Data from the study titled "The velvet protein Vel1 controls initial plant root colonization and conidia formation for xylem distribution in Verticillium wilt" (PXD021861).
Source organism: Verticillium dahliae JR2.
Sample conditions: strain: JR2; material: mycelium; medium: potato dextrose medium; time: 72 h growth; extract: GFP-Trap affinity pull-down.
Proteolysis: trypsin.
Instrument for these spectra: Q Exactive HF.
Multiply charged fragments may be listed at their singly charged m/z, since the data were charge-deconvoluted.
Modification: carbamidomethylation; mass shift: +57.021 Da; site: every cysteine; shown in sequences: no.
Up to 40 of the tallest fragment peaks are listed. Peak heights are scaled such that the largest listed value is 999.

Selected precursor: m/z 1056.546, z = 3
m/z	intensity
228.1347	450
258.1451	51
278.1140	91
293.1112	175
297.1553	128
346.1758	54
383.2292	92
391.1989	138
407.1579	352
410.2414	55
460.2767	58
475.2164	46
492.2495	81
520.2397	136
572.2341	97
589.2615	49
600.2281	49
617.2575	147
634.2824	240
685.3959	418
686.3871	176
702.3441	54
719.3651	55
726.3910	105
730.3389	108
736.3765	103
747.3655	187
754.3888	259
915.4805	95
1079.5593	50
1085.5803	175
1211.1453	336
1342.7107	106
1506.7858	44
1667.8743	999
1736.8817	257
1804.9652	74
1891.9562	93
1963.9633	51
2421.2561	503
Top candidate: LNYENIPSVVFSHPEVGSIGLTEPQAIEK [fairly confident]
Modifications: none; Neutral mass: 3166.616 Da; Residues whose order the peaks leave open: L1-N2, P7-F11, P14-V16, G17-I19, G20-L21, T22-E23, P24-Q25, A26-K29
Peak identities: 460.2767 is y4 | 685.3959 is y6 | 915.4805 is y8 | 1085.5803 is y10 | 1342.7107 is y13 | 1667.8743 is y16 | 1804.9652 is y17 | 1891.9562 is y18 | 2421.2561 is y23 | 1211.1453 is y23^2 | 228.1347 is b2 | 391.1989 is b3 | 520.2397 is b4 | 634.2824 is b5 | 747.3655 is b6 | 258.1451 is y2-H2O | 617.2575 is b5-NH3 | 730.3389 is b6-NH3 | 278.1140 is int(NY) | 293.1112 is int(YE) | 297.1553 is int(PQA) | 383.2292 is int(PSVV) | 407.1579 is int(NYE) | 410.2414 is int(PQAI)